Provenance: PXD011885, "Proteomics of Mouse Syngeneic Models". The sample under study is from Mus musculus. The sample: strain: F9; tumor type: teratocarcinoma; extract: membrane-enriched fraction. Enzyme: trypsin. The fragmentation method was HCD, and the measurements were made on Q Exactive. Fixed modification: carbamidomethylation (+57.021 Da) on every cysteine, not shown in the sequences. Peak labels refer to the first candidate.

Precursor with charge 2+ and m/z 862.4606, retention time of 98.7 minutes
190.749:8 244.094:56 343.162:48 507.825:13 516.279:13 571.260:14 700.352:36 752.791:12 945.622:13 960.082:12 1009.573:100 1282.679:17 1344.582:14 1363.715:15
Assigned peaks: 516.279 is y5, 1009.573 is y10, 1282.679 is y12, 244.094 is b2, 343.162 is b3
Interpretation: DQVVCLPVLPSPANSK
Probability correct: 90%
Lower-ranked matches: none in contention
Monoisotopic mass: 1722.8975 Da
Precursor error: +5.3 ppm
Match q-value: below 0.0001
Protein: Volume-regulated anion channel subunit LRRC8D (Lrrc8d, Q8BGR2)
Location: 50-65
Organism: Mus musculus
Measured neutral mass: 1722.907 Da